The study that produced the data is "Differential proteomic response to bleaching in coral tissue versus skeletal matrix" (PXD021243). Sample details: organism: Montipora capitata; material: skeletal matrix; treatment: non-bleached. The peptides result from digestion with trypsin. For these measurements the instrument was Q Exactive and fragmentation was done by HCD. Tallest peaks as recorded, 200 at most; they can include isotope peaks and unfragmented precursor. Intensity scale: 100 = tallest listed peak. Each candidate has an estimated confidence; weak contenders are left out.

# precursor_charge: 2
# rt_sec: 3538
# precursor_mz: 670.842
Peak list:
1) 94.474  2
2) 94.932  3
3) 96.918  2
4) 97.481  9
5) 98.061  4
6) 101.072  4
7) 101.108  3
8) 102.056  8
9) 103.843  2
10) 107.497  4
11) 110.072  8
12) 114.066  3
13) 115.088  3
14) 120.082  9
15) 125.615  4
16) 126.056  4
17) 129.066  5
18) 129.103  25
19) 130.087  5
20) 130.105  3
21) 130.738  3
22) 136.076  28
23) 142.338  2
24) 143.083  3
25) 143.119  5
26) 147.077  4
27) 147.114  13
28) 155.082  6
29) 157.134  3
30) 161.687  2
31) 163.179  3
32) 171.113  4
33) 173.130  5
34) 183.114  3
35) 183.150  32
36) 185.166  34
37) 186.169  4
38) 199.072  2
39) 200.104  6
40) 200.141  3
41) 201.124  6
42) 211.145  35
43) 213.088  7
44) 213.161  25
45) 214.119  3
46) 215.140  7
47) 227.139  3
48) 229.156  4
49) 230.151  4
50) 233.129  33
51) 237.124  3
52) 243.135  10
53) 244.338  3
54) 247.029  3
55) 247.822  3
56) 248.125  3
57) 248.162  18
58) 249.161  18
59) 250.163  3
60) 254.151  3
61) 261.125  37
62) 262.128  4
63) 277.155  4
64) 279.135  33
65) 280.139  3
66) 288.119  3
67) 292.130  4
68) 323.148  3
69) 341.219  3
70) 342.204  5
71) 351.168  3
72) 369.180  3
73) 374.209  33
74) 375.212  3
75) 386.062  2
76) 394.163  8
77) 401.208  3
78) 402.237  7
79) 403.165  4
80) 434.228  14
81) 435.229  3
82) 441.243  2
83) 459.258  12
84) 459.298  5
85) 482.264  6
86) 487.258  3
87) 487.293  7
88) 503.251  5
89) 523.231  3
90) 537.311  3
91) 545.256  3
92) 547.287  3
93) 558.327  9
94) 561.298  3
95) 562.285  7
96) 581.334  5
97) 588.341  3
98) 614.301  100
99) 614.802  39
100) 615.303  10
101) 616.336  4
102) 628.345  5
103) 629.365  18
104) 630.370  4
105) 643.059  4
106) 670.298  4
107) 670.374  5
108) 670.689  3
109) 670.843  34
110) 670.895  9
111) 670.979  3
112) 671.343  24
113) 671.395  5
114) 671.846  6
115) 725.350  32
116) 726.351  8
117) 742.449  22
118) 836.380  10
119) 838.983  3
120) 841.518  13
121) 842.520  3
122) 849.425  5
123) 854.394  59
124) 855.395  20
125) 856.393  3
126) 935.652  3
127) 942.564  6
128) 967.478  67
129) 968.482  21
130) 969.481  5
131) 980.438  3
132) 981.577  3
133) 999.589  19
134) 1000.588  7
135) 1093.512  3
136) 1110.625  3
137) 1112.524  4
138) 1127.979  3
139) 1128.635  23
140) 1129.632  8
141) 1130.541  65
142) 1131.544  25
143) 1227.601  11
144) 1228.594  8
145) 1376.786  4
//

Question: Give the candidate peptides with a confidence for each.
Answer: LPYLEYQGETK
Conf.: 0.99
Not ruled out: none found

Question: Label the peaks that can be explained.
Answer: 101.072 is Imm-Q, 101.108 is Imm-K, 102.056 is Imm-E, 129.103 is y1-H2O, 130.087 is y1-NH3, 130.105 is y1-H2O M+1, 136.076 is Imm-Y, 147.114 is y1, 183.150 is a2, 211.145 is b2, 215.140 is internal-LE-CO, 230.151 is y2-H2O, 233.129 is internal-PY-CO, 243.135 is internal-LE, 248.162 is y2, 249.161 is internal-YL-CO, 250.163 is internal-YL-CO M+1, 261.125 is internal-PY, 262.128 is internal-PY M+1, 277.155 is internal-YL, 288.119 is internal-GET, 292.130 is internal-YQ, 374.209 is b3, 375.212 is b3 M+1, 434.228 is y4, 435.229 is y4 M+1, 459.298 is a4, 487.293 is b4, 503.251 is internal-PYLE, 545.256 is y5-NH3, 562.285 is y5, 588.341 is a5, 614.301 is y10²⁺, 614.802 is y10²⁺ M+1, 615.303 is y10²⁺ M+2, 616.336 is b5, 670.843 is precursor²⁺, 671.343 is precursor²⁺ M+1, 671.846 is precursor²⁺ M+2, 725.350 is y6, 726.351 is y6 M+1, 836.380 is y7-H2O, 854.394 is y7, 855.395 is y7 M+1, 856.393 is y7 M+2, 967.478 is y8, 968.482 is y8 M+1, 969.481 is y8 M+2, 1112.524 is y9-H2O, 1130.541 is y9, 1131.544 is y9 M+1, 1227.601 is y10, 1228.594 is y10 M+1

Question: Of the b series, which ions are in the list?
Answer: b2, b3, b4 and b5.

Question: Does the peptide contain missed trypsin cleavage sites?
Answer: No missed cleavages.

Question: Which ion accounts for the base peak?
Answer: The peak at m/z 614.301 is the ion y10²⁺, which here means the last 10 residues (PYLEYQGETK), charge 2+.

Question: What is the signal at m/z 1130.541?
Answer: Peak m/z 1130.541 -> y9: the last 9 residues (YLEYQGETK), charge 1+.